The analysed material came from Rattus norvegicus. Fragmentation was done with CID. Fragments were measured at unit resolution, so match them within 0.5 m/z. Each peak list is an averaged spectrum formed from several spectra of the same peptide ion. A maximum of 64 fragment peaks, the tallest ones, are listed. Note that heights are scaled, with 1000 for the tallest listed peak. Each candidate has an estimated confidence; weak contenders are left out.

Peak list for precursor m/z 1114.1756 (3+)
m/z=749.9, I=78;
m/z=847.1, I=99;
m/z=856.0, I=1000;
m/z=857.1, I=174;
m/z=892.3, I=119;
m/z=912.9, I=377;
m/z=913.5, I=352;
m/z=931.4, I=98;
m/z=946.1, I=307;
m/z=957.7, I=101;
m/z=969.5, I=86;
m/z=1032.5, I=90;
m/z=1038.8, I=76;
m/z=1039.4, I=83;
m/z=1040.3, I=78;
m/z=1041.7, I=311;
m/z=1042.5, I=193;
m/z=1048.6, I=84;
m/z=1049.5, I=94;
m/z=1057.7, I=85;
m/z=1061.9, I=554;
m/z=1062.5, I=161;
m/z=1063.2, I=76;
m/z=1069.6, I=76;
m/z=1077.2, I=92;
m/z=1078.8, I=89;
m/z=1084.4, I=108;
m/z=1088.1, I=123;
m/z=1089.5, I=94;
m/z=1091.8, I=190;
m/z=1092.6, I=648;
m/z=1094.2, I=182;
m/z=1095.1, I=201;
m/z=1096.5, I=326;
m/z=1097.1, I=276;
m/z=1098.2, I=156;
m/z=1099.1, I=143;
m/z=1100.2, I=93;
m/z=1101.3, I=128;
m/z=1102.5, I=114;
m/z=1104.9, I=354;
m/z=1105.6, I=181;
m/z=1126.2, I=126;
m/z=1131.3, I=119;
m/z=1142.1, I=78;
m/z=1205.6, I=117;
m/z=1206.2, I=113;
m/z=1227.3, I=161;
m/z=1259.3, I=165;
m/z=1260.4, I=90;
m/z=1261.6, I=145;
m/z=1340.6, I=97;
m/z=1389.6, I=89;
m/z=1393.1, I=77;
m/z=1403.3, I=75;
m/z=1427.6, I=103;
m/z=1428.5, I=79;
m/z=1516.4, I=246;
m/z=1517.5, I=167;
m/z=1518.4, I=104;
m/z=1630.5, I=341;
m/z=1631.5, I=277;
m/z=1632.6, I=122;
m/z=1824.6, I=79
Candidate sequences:
1. EQVAQDLM(+15.99)SLQGSLNPDASLTSFDDVDSGER, probability 90%
PTMs: oxidation on M8 | Elemental formula: C137H218N38O57S | Order not shown by the fragments: E1-Q5, D6-M8, S9-L10, G12-S13, P16-D17, S19-L20, D24-V26, D27-R31
Explained peaks:
m/z=749.9, I=78 = y14^2;
m/z=847.1, I=99 = unassigned;
m/z=856.0, I=1000 = y16^2;
m/z=857.1, I=174 = unassigned;
m/z=892.3, I=119 = y8;
m/z=912.9, I=377 = y17^2;
m/z=913.5, I=352 = unassigned;
m/z=931.4, I=98 = unassigned;
m/z=946.1, I=307 = unassigned;
m/z=957.7, I=101 = b18^2;
m/z=969.5, I=86 = y18^2;
m/z=1032.5, I=90 = unassigned;
m/z=1038.8, I=76 = unassigned;
m/z=1039.4, I=83 = y9;
m/z=1040.3, I=78 = unassigned;
m/z=1041.7, I=311 = y20^2;
m/z=1042.5, I=193 = unassigned;
m/z=1048.6, I=84 = unassigned;
m/z=1049.5, I=94 = unassigned;
m/z=1057.7, I=85 = b20^2;
m/z=1061.9, I=554 = unassigned;
m/z=1062.5, I=161 = unassigned;
m/z=1063.2, I=76 = unassigned;
m/z=1069.6, I=76 = unassigned;
m/z=1077.2, I=92 = unassigned;
m/z=1078.8, I=89 = unassigned;
m/z=1084.4, I=108 = unassigned;
m/z=1088.1, I=123 = unassigned;
m/z=1089.5, I=94 = unassigned;
m/z=1091.8, I=190 = unassigned;
m/z=1092.6, I=648 = unassigned;
m/z=1094.2, I=182 = unassigned;
m/z=1095.1, I=201 = unassigned;
m/z=1096.5, I=326 = y21-H2O^2;
m/z=1097.1, I=276 = unassigned;
m/z=1098.2, I=156 = unassigned;
m/z=1099.1, I=143 = unassigned;
m/z=1100.2, I=93 = unassigned;
m/z=1101.3, I=128 = unassigned;
m/z=1102.5, I=114 = unassigned;
m/z=1104.9, I=354 = unassigned;
m/z=1105.6, I=181 = y21^2;
m/z=1126.2, I=126 = y10;
m/z=1131.3, I=119 = b10;
m/z=1142.1, I=78 = unassigned;
m/z=1205.6, I=117 = y23^2;
m/z=1206.2, I=113 = unassigned;
m/z=1227.3, I=161 = y11;
m/z=1259.3, I=165 = b11;
m/z=1260.4, I=90 = b11 isotope;
m/z=1261.6, I=145 = unassigned;
m/z=1340.6, I=97 = y12 or b25^2;
m/z=1389.6, I=89 = b26^2;
m/z=1393.1, I=77 = y26^2;
m/z=1403.3, I=75 = b13;
m/z=1427.6, I=103 = y13;
m/z=1428.5, I=79 = y13 isotope;
m/z=1516.4, I=246 = b14;
m/z=1517.5, I=167 = b14 isotope;
m/z=1518.4, I=104 = unassigned;
m/z=1630.5, I=341 = b15;
m/z=1631.5, I=277 = b15 isotope;
m/z=1632.6, I=122 = unassigned;
m/z=1824.6, I=79 = y17